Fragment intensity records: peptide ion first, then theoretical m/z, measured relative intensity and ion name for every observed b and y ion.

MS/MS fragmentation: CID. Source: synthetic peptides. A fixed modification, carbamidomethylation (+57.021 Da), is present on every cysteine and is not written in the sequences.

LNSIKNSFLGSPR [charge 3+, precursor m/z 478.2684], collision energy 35
228.134,100 b2;
265.158,150 y5++;
272.172,20 y2;
315.166,30 b3;
338.692,20 y6++;
359.204,90 y3;
379.214,10 b7++;
382.208,10 y7++;
416.225,999 y4;
428.250,30 b4;
439.230,160 y8++;
452.748,250 b8++;
503.277,50 y9++;
509.290,380 b9++;
529.309,539 y5;
537.801,20 b10++;
559.819,70 y10++;
581.317,10 b11++;
603.336,490 y11++;
660.357,80 y12++;
757.420,30 b7;
904.489,150 b8

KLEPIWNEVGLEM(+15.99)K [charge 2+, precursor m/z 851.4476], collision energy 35
294.148,87 y2;
371.229,261 b3;
423.191,43 y3;
581.366,130 b5;
593.296,304 y5;
640.356,43 b11++;
666.337,217 y11++;
692.365,217 y6;
767.445,174 b6;
778.395,43 b13++;
787.400,43 y13++;
821.407,261 y7;
881.488,43 b7;
935.450,304 y8;
1010.531,174 b8;
1109.599,261 b9;
1121.530,348 y9;
1166.620,43 b10;
1279.704,174 b11;
1331.666,999 y11;
1408.747,304 b12;
1460.709,130 y12;
1555.782,43 b13;
1573.793,87 y13

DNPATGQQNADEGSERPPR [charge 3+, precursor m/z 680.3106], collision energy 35
230.077,87 b2;
398.167,87 b4;
464.236,87 y8++;
499.215,130 b5;
614.289,130 y11++;
742.348,174 y13++;
770.859,999 y14++;
821.382,825 y15++;
856.901,304 y16++;
905.427,999 y17++